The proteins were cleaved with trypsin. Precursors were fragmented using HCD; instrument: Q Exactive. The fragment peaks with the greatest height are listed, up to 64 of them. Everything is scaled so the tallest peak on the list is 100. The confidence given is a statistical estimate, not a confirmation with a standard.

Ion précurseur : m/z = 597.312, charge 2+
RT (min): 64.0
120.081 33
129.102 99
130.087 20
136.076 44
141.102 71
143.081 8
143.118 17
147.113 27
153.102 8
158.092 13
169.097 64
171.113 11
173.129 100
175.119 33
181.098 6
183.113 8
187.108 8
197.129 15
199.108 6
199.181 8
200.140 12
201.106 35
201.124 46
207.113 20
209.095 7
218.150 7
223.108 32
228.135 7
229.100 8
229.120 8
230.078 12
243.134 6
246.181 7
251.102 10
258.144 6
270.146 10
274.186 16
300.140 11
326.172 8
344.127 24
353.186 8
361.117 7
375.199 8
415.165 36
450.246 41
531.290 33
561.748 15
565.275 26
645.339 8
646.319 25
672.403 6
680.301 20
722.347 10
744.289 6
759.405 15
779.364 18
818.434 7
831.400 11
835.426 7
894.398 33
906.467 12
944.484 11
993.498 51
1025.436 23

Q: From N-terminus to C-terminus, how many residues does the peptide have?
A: Peptide length = 11 residues.

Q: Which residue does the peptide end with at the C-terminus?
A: Arginine (R)

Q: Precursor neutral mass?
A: It is 1192.609 Da, since (m/z − 1.00728) × 2 gives that value.

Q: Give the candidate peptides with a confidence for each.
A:
#1 TVSFIDAGEVR (0.99)

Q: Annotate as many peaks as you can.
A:
imm(F): 120.081
y1-NH3: 158.092
a2: 173.129
y1: 175.119
b2-H2O: 183.113
b2: 201.124
b3-H2O: 270.146
y2: 274.186
y5: 531.290
y6: 646.319
y7: 759.405
y8: 906.467
y9: 993.498

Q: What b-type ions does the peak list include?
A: b2.

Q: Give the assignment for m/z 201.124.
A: Peak m/z 201.124 -> b2: the first 2 residues (TV), charge 1+.